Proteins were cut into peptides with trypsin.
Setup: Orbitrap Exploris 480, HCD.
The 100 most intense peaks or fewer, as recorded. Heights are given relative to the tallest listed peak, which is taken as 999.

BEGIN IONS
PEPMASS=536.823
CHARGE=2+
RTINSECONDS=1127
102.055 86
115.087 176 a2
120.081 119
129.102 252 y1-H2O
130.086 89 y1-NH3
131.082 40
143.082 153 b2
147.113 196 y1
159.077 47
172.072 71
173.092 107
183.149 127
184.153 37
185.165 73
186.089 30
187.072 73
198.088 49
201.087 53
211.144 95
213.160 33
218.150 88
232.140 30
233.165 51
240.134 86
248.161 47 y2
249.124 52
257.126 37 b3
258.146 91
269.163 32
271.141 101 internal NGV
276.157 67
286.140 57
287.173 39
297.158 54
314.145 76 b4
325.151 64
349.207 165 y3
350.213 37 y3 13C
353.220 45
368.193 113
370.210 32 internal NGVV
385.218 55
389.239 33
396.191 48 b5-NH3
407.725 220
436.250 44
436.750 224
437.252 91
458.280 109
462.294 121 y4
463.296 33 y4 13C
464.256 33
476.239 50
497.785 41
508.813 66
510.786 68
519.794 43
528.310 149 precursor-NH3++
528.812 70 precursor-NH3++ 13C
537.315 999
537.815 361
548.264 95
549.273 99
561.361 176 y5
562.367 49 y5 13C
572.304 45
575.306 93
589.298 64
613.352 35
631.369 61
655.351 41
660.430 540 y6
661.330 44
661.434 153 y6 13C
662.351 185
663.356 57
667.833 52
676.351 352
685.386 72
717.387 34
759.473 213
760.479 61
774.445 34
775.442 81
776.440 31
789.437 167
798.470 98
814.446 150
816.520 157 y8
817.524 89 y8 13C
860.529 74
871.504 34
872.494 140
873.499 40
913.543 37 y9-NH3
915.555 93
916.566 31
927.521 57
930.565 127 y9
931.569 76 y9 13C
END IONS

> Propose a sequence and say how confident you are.
AANGVVVITTK
Confidence: confident
Lower-ranked matches: none
Looks chimeric with: EGVITVEEAK/2 at m/z 537.79, with b2 187.07, y2 218.15, b3 286.14, y4 476.24, y5 575.31, y6 676.35, y7 789.44